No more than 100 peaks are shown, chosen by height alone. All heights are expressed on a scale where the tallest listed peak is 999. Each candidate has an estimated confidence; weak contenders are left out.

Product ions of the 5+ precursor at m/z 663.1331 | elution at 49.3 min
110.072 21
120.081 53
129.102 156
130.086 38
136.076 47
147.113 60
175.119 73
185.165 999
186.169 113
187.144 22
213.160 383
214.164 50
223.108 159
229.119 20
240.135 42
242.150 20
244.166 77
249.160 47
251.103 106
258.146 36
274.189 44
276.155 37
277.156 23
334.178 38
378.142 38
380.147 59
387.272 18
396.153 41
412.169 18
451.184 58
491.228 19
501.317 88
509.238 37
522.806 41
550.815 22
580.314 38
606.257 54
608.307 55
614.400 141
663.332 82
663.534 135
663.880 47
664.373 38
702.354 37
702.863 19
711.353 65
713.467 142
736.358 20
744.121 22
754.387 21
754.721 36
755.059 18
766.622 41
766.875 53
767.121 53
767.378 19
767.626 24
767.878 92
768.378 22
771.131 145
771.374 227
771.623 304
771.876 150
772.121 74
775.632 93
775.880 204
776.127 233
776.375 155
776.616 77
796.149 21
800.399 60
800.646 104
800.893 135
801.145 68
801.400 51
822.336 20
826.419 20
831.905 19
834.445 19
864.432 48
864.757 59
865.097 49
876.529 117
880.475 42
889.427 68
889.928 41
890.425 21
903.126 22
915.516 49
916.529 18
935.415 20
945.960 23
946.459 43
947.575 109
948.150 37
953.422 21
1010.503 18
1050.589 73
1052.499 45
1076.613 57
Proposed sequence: LVEEHLDSEIQKLDQMDEDELERLKEK 99%
Modifications: none
Molecular formula: C140H231N37O53S
Calculated mass: 3310.6239 Da
Mass error: +1.6 ppm
Backbone bonds with an ion: 13 of 26
Taxon: Homo sapiens
Peak identities: 147.113 y1, 276.155 y2, 522.806 y8(2+), 580.314 y9(2+), 702.354 y11(2+), 767.878 y12(2+), 831.905 y13(2+), 889.427 y14(2+), 945.960 y15(2+), 864.432 y21(3+), 213.160 b2, 608.307 b5, 1052.499 b9, 129.102 y1-18, 130.086 y1-17, 258.146 y2-18, 946.459 b16-17(2+), 185.165 a2, 378.142 int EEH-18, 396.153 int EEH, 509.238 int EEHL, 110.072 imm H, 186.169 a2 isotope, 214.164 b2 isotope, 768.378 y12(2+) isotope, 889.928 y14(2+) isotope, 890.425 y14(2+) 2nd isotope

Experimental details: The sample was prepared from Homo sapiens. The protein sample was treated with trypsin for digestion. Note that fragmentation was by HCD.